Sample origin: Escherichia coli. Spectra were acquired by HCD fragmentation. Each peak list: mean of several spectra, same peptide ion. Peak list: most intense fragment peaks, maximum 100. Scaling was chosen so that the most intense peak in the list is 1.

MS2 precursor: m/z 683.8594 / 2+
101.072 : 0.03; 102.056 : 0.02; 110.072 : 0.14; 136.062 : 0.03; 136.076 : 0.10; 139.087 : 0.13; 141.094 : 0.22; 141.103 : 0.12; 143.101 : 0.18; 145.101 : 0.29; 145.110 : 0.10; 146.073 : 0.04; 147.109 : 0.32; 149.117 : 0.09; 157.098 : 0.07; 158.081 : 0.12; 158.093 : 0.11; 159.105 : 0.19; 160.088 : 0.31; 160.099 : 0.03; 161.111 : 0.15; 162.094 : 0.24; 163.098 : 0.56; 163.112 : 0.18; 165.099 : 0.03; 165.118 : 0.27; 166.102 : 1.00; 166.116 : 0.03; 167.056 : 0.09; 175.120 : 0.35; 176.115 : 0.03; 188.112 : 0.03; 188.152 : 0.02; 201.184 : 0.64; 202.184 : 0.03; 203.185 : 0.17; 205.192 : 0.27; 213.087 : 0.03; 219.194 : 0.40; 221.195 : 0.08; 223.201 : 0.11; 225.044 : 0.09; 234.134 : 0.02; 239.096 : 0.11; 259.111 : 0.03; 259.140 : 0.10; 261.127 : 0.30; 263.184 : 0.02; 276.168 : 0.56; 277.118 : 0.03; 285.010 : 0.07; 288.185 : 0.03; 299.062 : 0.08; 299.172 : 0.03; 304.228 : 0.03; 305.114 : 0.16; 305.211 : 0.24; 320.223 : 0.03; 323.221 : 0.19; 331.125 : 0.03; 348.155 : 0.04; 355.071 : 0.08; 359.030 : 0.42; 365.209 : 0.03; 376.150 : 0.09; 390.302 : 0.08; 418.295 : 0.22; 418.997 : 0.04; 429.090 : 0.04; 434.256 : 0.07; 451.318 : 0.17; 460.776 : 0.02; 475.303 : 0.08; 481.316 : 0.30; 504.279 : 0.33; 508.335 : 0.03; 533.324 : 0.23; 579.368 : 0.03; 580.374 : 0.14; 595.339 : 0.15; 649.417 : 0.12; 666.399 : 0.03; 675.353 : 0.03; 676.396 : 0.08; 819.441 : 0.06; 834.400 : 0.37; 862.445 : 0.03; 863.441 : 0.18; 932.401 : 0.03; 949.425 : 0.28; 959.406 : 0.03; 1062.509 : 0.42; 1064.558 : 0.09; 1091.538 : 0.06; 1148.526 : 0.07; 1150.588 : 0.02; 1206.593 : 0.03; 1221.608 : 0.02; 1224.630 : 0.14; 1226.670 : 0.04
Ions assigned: y1 +R at 175.120; y2 +T at 276.168; y4 +VE at 504.279; y7 +SQD at 834.400; y8 +D at 949.425; b1 +(itraq8)-I at 418.295; b2 +D at 533.324; b5 +SQD at 863.441; b7 +VE at 1091.538; y1-17 at 158.093; y2-17 at 259.140; y8-17 at 932.401; a1 at 390.302; prec-17^2 at 675.353; internal DSQ at 331.125; Imm-Q at 101.072; Imm-E at 102.056; whole tag at 305.211
Best hit: (itraq8)-IDSQDVETR
Estimated confidence: 99%
Modified residues: an iTRAQ 8-plex tag on the N-terminus | Formula: C49[13C]7H95N16[15N]O22 | Explained intensity: 23% | Bond coverage: 5 of 8 | Protein: CTP synthase (pyrG, P0A7E5)